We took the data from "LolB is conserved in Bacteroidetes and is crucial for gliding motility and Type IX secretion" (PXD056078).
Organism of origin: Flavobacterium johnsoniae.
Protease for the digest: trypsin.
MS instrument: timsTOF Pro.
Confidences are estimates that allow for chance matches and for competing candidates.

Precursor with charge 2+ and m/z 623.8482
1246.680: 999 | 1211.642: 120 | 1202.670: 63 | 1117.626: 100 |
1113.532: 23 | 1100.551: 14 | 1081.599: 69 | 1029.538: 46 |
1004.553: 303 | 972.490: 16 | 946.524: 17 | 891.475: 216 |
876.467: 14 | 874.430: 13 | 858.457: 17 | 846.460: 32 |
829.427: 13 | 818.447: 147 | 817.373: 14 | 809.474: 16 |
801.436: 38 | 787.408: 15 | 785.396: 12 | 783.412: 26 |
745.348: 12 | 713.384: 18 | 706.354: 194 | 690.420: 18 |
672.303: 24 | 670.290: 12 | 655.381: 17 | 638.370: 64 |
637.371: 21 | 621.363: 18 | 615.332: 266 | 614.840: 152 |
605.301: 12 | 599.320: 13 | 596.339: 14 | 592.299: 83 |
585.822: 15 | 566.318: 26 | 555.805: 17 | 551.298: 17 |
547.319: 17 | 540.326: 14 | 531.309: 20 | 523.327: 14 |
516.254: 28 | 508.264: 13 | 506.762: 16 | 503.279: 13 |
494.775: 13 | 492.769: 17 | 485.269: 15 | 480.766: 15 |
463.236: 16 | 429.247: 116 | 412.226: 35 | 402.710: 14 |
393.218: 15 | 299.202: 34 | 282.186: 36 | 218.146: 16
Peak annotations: 218.15 = y2, 412.23 = y4-NH3, 429.25 = y4, 506.76 = b8-NH3²⁺, 523.33 = b4-H2O, 592.30 = y5, 614.84 = prec-H2O²⁺, 615.33 = prec-NH3²⁺, 637.37 = b5-H2O, 655.38 = b5, 706.35 = y6, 818.45 = b6, 874.43 = y7-NH3, 891.48 = y7, 1004.55 = y8, 1029.54 = b8, 1117.63 = y9, 1246.68 = prec
Likeliest peptide: EILK[Carbamidomethyl]NYPNAK
Confidence: 0.90
Other candidates: none in contention
Calculated monoisotopic mass: 1245.6717 Da
Matched intensity: 72%
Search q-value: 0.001
Residues the ladder does not order: P7-N8, A9-K10